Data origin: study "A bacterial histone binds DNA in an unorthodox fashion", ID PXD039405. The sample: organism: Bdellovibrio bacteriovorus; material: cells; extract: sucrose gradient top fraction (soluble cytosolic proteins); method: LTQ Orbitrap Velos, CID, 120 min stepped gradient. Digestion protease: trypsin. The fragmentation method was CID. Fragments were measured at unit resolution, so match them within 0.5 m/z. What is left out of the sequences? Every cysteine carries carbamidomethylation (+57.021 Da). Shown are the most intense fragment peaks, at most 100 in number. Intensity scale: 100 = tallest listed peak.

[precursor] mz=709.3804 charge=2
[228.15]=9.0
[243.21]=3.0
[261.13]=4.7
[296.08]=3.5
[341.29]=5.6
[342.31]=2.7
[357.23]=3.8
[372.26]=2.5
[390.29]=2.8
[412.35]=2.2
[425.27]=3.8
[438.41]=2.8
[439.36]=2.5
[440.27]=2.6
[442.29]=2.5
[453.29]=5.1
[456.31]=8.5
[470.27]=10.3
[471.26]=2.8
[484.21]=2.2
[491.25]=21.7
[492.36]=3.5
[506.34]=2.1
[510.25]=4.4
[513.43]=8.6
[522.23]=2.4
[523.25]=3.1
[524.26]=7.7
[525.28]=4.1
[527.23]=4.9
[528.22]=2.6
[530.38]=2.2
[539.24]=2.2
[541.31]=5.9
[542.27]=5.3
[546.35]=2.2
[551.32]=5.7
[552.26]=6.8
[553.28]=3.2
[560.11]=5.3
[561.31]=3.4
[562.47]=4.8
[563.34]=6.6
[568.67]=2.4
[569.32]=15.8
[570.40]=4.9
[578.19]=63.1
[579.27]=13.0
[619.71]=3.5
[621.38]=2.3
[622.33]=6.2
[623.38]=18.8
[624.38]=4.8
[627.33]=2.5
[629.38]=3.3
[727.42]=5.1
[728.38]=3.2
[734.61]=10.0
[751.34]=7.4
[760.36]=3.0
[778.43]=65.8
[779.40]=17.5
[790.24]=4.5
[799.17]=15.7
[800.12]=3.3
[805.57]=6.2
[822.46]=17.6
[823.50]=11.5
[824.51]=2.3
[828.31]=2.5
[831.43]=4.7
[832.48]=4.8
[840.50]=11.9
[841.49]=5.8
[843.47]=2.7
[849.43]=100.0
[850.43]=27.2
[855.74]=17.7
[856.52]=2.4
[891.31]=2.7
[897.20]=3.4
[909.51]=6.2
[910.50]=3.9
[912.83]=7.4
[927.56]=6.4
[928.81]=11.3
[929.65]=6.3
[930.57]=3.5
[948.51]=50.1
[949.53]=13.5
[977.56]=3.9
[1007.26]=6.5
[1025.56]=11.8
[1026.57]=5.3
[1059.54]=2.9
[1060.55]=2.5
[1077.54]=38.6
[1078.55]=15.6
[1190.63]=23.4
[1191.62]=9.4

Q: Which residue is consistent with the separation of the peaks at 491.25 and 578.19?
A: For a gap of 86.94, the match is serine (S), with residue mass 87.03.

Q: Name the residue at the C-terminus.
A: Lysine, symbol K.

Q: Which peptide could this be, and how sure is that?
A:
1. LNIEVASISTENK (0.99)

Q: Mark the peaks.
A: b2 at 228.15, y2 at 261.13, b3 at 341.29, y3 at 390.29, a4 at 442.29, b4-NH3 at 453.29, b4 at 470.27, b4 13C at 471.26, y4 at 491.25, y4 13C at 492.36, a5 at 541.31, b5-H2O at 551.32, b5-NH3 at 552.26, b5-NH3 13C at 553.28, b5 at 569.32, b5 13C at 570.40, y5 at 578.19, y5 13C at 579.27, b6-H2O at 622.33, b6-NH3 at 623.38, b6-NH3 13C at 624.38, b7 at 727.42, y7-H2O at 760.36, y7 at 778.43, y7 13C at 779.40, b8-H2O at 822.46, y8-H2O at 831.43, b8 at 840.50, b8 13C at 841.49, y8 at 849.43, y8 13C at 850.43, b9-H2O at 909.51, b9 at 927.56, y9 at 948.51, y9 13C at 949.53, y10-H2O at 1059.54, y10 at 1077.54, y10 13C at 1078.55, y11 at 1190.63, y11 13C at 1191.62